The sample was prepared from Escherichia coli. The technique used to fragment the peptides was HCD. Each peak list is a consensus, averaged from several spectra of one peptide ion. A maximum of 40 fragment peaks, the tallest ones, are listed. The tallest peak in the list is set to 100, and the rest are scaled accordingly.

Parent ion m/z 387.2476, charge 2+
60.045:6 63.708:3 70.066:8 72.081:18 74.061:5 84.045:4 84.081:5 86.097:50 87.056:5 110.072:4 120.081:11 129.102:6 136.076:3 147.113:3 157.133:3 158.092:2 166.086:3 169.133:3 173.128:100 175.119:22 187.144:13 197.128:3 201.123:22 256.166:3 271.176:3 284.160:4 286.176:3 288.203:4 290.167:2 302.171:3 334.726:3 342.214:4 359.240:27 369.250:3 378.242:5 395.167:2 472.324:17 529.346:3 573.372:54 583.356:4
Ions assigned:
| m/z | ion |
|---|---|
| 60.045 | a1 |
| 74.061 | imm(T) |
| 86.097 | imm(L/I) |
| 158.092 | y1-NH3 |
| 173.128 | a2 |
| 175.119 | y1 |
| 201.123 | b2 |
| 271.176 | y2-NH3 |
| 284.160 | b3-H2O |
| 286.176 | internal TIA |
| 288.203 | y2 |
| 302.171 | b3 |
| 334.726 | y6-H2O²⁺ |
| 342.214 | y3-NH3 |
| 359.240 | y3 |
| 378.242 | precursor-H2O²⁺ |
| 472.324 | y4 |
| 573.372 | y5 |
First choice: SLTIAIR
Confidence: probable
PTMs: none; Chemical formula: C34H64N10O10; Monoisotopic mass: 772.4807 Da; Matched intensity: 75%; From protein: Uncharacterized protein YheO (yheO, P64624); Position in protein: 112-118; Organism: Escherichia coli